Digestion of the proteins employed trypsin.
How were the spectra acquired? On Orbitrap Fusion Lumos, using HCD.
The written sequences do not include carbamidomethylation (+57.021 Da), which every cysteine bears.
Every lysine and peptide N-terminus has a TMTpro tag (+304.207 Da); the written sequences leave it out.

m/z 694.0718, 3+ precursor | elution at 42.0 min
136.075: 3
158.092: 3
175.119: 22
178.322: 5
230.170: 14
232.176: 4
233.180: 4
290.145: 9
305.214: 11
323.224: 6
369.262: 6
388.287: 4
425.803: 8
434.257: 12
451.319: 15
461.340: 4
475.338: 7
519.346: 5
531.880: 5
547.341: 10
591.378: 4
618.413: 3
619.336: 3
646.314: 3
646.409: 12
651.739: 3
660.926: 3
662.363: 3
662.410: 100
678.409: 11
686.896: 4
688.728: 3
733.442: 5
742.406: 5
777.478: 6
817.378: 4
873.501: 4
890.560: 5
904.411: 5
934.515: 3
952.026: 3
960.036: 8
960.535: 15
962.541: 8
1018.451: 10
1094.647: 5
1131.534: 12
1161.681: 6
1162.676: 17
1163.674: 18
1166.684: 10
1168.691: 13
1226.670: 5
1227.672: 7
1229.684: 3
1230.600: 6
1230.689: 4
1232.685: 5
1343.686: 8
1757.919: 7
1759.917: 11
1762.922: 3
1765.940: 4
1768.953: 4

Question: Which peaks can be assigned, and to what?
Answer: 158.09 -> y1-NH3, 175.12 -> y1, 290.15 -> y2, 305.21 -> tag ion, 369.26 -> b1^2, 425.80 -> b2^2, 475.34 -> b3^2, 531.88 -> b4^2, 646.31 -> y6, 660.93 -> b7^2, 817.38 -> y8, 904.41 -> y9, 1018.45 -> y10, 1131.53 -> y11, 1230.60 -> y12, 1343.69 -> y13

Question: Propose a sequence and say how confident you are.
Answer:
* KLVINSGNGAVEDR - high

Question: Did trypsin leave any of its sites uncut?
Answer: n = 1; after K1.

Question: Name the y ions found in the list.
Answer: y1, y2, y6, y8, y9, y10, y11, y12 and y13.

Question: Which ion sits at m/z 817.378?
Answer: Ion: y8. m/z: 817.378. Corresponds to the last 8 residues (GNGAVEDR), charge 1+.

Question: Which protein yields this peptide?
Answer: CD44 antigen (CD44, P16070), residues 681 to 694.